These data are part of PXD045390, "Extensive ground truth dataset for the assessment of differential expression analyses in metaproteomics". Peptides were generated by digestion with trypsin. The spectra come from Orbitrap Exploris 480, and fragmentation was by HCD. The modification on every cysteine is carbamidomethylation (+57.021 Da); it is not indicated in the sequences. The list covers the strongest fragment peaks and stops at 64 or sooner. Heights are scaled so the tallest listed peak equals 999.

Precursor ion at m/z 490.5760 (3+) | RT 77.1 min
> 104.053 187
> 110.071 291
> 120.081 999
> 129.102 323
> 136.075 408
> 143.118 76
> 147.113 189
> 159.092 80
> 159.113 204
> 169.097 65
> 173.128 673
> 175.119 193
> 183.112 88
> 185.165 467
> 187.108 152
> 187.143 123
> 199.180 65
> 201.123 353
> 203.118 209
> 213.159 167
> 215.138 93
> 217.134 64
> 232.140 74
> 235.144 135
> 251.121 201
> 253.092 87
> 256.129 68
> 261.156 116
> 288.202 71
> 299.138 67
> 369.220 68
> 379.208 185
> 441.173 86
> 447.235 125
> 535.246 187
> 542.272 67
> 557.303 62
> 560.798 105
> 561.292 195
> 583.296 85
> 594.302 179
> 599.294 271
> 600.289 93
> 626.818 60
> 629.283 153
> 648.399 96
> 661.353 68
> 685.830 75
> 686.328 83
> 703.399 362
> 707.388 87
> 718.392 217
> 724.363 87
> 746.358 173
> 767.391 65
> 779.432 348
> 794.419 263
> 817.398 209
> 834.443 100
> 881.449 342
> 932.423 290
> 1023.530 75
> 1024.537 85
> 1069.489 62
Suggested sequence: VLTSHDAFGYFGR
Est. probability: 99%
Alternative assignments: none
Matched intensity: 40%
Backbone bonds with an ion: 11 of 12
Annotation: [(120.08, "immonium F"), (185.17, "a2"), (136.08, "immonium Y"), (110.07, "immonium H"), (932.42, "y8"), (599.29, "y5"), (817.40, "y7"), (175.12, "y1"), (535.25, "y9²⁺"), (379.21, "y3"), (746.36, "y6"), (213.16, "b2"), (629.28, "y11²⁺"), (724.36, "b7"), (441.17, "int TSHD"), (686.33, "y12²⁺ M+1"), (685.83, "y12²⁺"), (232.14, "y2"), (542.27, "y4"), (1069.49, "y9")]
Probable co-eluting peptide: VSSLFWNK (2+, m/z 490.76): y1 147.11, b2 187.11, y2 261.16, y3 447.24, y4 594.30, y5 707.39, y6 794.42, y7 881.45